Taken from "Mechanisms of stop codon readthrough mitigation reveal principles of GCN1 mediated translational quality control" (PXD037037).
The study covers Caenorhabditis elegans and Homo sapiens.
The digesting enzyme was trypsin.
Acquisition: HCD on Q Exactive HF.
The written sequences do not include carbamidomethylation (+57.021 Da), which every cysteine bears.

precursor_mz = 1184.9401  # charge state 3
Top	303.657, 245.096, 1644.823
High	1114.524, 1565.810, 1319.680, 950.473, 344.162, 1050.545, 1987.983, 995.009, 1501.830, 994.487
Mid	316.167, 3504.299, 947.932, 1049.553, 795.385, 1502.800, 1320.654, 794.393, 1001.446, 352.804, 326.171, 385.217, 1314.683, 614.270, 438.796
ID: M[Oxidation]PYLSHQQLPAGILPM[Oxidation]VPEVAQAVGVSQGHHTK - 90%
PTMs: oxidation on M1 and oxidation on M16
Monoisotopic mass: 3551.8017 Da
Intensity explained: 59%
Backbone bonds with an ion: 10 of 32
Protein: Double-stranded RNA-binding protein Staufen homolog 1 (STAU1, O95793)
Taxon: Homo sapiens
Observed mass: 3551.798 Da
Stretches of unproven order: M1-P2, Y3-Q8, P10-L14, P15-V17, P18-V20, A21-A23, G25-V26, S27-H30, H31-K33
Peak assignments: 245.096 -> b2+; 326.171 -> VPE internal; 344.162 -> PM[Oxidation]V internal; 385.217 -> y3+; 794.393 -> y7+; 950.473 -> y9+; 994.487 -> y19++; 995.009 -> b18-NH3++; 1001.446 -> b8+; 1049.553 -> y10+; 1114.524 -> b9+; 1319.680 -> y13+; 1565.810 -> b14+; 1644.823 -> y16+; 1987.983 -> y19+